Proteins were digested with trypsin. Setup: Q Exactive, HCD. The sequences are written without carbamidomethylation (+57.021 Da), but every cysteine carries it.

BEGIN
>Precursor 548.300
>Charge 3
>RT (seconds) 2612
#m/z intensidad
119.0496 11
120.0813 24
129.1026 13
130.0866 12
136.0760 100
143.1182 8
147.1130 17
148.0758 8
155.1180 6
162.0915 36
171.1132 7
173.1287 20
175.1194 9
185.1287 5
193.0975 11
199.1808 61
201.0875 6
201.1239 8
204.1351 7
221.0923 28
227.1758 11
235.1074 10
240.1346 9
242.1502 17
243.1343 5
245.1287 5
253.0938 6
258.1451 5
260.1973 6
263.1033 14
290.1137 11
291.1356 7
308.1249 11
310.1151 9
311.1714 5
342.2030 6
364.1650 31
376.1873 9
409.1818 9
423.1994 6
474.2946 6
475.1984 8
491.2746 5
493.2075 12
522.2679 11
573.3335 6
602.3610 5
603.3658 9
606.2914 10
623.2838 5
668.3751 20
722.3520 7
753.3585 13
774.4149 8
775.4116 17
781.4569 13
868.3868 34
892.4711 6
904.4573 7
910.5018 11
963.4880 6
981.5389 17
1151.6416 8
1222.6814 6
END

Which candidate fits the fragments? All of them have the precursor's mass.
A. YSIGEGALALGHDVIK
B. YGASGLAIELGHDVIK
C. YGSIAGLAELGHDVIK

Answer C: YGSIAGLAELGHDVIK. Tally of matched b and y ions: 6 for A, 7 for B and 12 for C.

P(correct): 99%
Labelled peaks: 129.1026 (y1-H2O), 130.0866 (y1-NH3), 136.0760 (immonium Y), 147.1130 (y1), 193.0975 (a2), 221.0923 (b2), 240.1346 (int GSI-H2O), 242.1502 (int IAG), 258.1451 (int GSI), 260.1973 (y2), 290.1137 (b3-H2O), 308.1249 (b3), 310.1151 (int GHD), 409.1818 (int GHDV), 423.1994 (int LGHD), 474.2946 (y4), 491.2746 (y9++), 668.3751 (y6), 781.4569 (y7), 910.5018 (y8), 981.5389 (y9), 1151.6416 (y11), 1222.6814 (y12)